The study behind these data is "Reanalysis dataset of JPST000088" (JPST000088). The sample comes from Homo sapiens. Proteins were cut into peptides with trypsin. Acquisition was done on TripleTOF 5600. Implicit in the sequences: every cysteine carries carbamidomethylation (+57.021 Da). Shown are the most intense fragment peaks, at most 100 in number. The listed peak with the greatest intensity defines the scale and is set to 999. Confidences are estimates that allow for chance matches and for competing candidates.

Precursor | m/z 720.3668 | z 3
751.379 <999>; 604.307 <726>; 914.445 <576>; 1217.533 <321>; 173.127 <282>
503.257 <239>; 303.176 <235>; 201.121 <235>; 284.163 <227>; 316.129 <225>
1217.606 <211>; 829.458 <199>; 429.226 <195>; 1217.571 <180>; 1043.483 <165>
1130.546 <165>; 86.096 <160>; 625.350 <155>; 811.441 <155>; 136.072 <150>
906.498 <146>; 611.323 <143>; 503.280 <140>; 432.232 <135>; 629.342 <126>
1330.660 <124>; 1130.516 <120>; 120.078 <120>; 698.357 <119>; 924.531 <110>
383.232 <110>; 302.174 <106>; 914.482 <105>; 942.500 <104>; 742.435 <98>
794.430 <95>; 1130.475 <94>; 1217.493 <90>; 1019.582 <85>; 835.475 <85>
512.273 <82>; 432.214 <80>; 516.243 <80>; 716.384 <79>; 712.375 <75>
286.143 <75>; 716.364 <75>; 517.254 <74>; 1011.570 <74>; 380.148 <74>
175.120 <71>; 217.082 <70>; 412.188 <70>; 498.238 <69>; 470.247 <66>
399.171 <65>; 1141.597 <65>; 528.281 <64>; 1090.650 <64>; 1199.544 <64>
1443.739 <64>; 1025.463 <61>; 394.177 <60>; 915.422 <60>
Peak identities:
ion	m/z
imm(L/I)	86.096
imm(F)	120.078
a2	173.127
y1	175.120
b2	201.121
internal-SE	217.082
b3-H2O	284.163
b3	302.174
y2	303.176
internal-WE	316.129
internal-SEY	380.148
b4-H2O	383.232
internal-YFT-H2O	394.177
internal-YFT	412.188
y3	432.214
y4	503.257
internal-VWEL	528.281
y5	604.307
b6-H2O	698.357
b6	716.364
y6	751.379
b7-H2O	811.441
b7	829.458
y7	914.445
b8-H2O	924.531
b9-H2O	1011.570
y8-H2O	1025.463
y8	1043.483
y9	1130.516
y10-H2O	1199.544
y10	1217.533
y12	1443.739
Match: TVTVWELISSEYFTAEQR (0.99)
Modified residues: none
Error: +9.4 ppm
Matched intensity: 64%
Bonds covered: 14 of 17
Protein's organism: Homo sapiens
Measured neutral mass: 2158.079 Da